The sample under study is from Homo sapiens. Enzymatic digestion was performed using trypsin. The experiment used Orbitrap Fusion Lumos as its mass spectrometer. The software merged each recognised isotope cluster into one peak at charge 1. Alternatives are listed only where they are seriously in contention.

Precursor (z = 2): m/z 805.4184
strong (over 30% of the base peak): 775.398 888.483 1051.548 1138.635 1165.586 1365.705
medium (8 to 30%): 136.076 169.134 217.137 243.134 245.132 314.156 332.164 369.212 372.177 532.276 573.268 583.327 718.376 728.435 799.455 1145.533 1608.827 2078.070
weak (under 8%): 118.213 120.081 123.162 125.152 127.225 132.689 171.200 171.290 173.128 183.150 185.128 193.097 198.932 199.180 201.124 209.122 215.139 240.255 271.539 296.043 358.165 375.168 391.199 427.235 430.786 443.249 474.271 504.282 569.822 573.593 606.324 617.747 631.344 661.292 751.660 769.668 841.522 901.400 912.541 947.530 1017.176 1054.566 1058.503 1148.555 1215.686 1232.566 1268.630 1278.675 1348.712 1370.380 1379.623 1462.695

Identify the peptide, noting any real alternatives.
LMSINYLGSVYPSR(+10.01)
Certainty: 99%

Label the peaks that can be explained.
136.08 -> imm Y; 173.13 -> int SI-CO; 185.13 -> y1; 201.12 -> int SI; 217.14 -> a2; 245.13 -> b2; 314.16 -> b3-H2O; 332.16 -> b3; 369.21 -> y3; 391.20 -> int INY; 427.24 -> b4-H2O; 504.28 -> int INYL; 532.28 -> y4; 631.34 -> y5; 718.38 -> y6; 775.40 -> y7; 888.48 -> y8; 1051.55 -> y9; 1148.56 -> y10-NH3; 1165.59 -> y10; 1278.68 -> y11; 1365.71 -> y12

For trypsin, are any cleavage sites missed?
No site was missed.

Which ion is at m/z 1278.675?
The m/z 1278.675 peak is y11, meaning the last 11 residues (INYLGSVYPSR), charge 1+.

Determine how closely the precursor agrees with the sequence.
Calculated m/z: 805.4177; error: +0.8 ppm.